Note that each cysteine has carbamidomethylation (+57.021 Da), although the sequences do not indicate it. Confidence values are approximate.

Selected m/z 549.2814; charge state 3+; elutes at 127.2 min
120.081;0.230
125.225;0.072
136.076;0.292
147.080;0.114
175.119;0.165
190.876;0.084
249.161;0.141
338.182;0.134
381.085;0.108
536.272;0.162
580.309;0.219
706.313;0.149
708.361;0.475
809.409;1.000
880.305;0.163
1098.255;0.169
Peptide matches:
* EGFINYLTQELYR: probable, 90%
Chemical formula: C76H112N18O23 | Precursor mass error: +4.6 ppm | Bond coverage: 5 of 12 | Protein: Kunitz-type protease inhibitor 1 (Spint1, Q9R097) | Position in protein: 129-141 | Observed mass: 1644.822 Da | Order not fixed by the main ion series: E1-L7, E10-L11
Peak assignments: {"Imm-F": 120.081, "Imm-Y": 136.076, "y1": 175.119, "y2": 338.182, "y4": 580.309, "b6-H2O": 706.313, "y5": 708.361, "y6": 809.409}

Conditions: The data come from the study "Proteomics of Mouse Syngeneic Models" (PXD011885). Sample organism: Mus musculus. Experimental condition: strain: 4T1; tumor type: breast cancer; extract: membrane-enriched fraction. Proteins were cut into peptides with trypsin. Acquisition: HCD on Q Exactive.